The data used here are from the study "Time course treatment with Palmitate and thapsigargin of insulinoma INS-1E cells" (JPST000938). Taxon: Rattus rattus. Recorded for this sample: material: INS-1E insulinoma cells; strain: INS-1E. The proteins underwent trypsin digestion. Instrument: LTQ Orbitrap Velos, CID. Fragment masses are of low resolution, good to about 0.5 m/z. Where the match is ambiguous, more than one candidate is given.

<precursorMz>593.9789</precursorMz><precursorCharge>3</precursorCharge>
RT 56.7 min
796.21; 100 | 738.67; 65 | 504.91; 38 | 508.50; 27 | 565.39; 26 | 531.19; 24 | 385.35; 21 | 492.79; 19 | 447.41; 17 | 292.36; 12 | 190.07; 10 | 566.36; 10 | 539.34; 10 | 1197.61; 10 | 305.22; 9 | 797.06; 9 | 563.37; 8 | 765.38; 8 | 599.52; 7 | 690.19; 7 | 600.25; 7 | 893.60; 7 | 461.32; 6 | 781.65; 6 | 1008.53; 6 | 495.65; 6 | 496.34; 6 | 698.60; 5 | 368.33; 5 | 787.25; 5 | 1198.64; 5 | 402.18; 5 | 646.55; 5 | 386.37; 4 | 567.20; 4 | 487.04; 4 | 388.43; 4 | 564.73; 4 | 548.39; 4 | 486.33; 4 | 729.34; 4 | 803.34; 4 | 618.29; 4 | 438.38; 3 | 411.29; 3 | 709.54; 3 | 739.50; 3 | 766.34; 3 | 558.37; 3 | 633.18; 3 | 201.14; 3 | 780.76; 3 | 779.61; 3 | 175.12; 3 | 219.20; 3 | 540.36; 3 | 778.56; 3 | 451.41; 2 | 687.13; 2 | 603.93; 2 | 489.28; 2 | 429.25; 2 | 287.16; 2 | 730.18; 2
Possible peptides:
1. (ac)-M(ox)DPSEFK(itraq8)PTPLR (prob. 99%)
Modifications: acetylation on the N-terminus, oxidation on M1 and an iTRAQ 8-plex tag on K7
Theoretical neutral mass: 1778.9180 Da
Error: -1.7 ppm
Explained intensity: 65%
Bond coverage: 10 of 11
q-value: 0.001
Source protein: DNA repair protein SWI5 homolog (Swi5, A0A8L2QIG3)
Measured neutral mass: 1778.915 Da
Stretches of unproven order: P10-L11
Peak identities:
ion	m/z
y1	175.12
b1	190.07
b2-H2O	287.16
y5^2+	292.36
b2	305.22
y3-NH3	368.33
y3	385.35
y3 isotope	386.37
b3	402.18
y4	486.33
b4	489.28
y10^3+	492.79
y6^2+	508.50
y11^3+	531.19
y5-H2O	565.39
b7^2+	599.52
b5-H2O	600.25
b5	618.29
y8^2+	646.55
b9^2+	698.60
y10^2+	738.67
b6	765.38
b6 isotope	766.34
y11^2+	796.21
b7	1197.61
b7 isotope	1198.64